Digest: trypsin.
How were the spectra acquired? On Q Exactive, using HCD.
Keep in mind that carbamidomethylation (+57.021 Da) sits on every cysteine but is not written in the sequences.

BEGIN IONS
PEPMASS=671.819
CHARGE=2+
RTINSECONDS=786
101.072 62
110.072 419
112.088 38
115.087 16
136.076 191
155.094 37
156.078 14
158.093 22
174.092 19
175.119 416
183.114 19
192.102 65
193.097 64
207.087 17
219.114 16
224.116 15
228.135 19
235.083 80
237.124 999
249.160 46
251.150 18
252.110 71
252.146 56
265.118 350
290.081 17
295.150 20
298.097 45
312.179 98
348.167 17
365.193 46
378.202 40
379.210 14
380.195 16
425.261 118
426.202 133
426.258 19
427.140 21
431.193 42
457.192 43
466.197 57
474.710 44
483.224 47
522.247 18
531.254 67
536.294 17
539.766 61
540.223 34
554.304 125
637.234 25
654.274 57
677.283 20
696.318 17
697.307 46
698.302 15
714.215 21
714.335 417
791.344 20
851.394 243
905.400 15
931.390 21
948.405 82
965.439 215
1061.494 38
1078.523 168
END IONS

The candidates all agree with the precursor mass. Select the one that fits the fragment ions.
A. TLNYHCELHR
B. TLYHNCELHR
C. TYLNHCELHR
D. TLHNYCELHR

C fits best. Matched ions (b and y): 7 for A, 8 for B, 13 for C and 5 for D.

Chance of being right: 99%
Assignments: 110.072: imm(H), 112.088: imm(R-NH3), 136.076: imm(Y), 158.093: y1-NH3, 175.119: y1, 224.116: int. NH-CO, 228.135: int. LN, 237.124: a2, 251.150: int. LH, 252.110: int. NH, 265.118: b2, 290.081: int. CE, 295.150: y2-NH3, 298.097: int. HC, 312.179: y2, 365.193: int. LNH, 378.202: b3, 380.195: int. ELH, 425.261: y3, 426.202: y6 2+, 427.140: int. HCE, 474.710: y7-NH3 2+, 483.224: y7 2+, 531.254: y8-NH3 2+, 536.294: y4-H2O, 539.766: y8 2+, 540.223: int. HCEL, 554.304: y4, 697.307: y5-NH3, 714.335: y5, 851.394: y6, 948.405: y7-NH3, 965.439: y7, 1061.494: y8-NH3, 1078.523: y8